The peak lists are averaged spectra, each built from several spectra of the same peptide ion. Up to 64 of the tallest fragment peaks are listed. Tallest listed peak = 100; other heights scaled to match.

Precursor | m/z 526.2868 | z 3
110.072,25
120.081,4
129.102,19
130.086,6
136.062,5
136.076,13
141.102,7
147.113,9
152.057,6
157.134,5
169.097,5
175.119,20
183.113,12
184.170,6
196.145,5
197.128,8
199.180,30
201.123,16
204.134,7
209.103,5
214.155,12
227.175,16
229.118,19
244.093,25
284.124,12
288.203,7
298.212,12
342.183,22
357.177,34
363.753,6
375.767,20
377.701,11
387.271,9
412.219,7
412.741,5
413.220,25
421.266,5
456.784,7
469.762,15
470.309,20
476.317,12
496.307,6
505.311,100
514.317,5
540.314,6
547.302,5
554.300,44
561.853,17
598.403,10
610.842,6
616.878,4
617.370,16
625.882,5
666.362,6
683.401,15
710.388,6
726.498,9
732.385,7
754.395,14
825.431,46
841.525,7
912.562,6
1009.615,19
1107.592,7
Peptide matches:
#1 LDQLPADKKT(+79.97)VLR 99%
Mods: phosphorylation on T10
Theoretical neutral mass: 1575.8386 Da
Backbone bonds with an ion: 8 of 12
Source protein: Superoxide dismutase [Mn] (sodA, P00448)
Protein's organism: Escherichia coli
Fragment assignments:
y1 175.119
y2 288.203
y3 387.271
y6^2 412.741
y9 1107.592
y9^2 554.300
y10^2 610.842
y12^2 732.385
b2 229.118
b3 357.177
y4-98 470.309
y5-98 598.403
y6-98 726.498
y6-98^2 363.753
y7-98 841.525
y7-98^2 421.266
y8-98 912.562
y8-98^2 456.784
y9-98 1009.615
y9-98^2 505.311
y10-98^2 561.853
y11-98^2 625.882
y11-17^2 666.362
y12-98^2 683.401
a2 201.123
int(PA-28) 141.102
int(PA) 169.097
int(DQ) 244.093
int(PAD) 284.124
int(PADK) 412.219
int(PADKK) 540.314

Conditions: Organism(s): Escherichia coli. Fragmentation: HCD.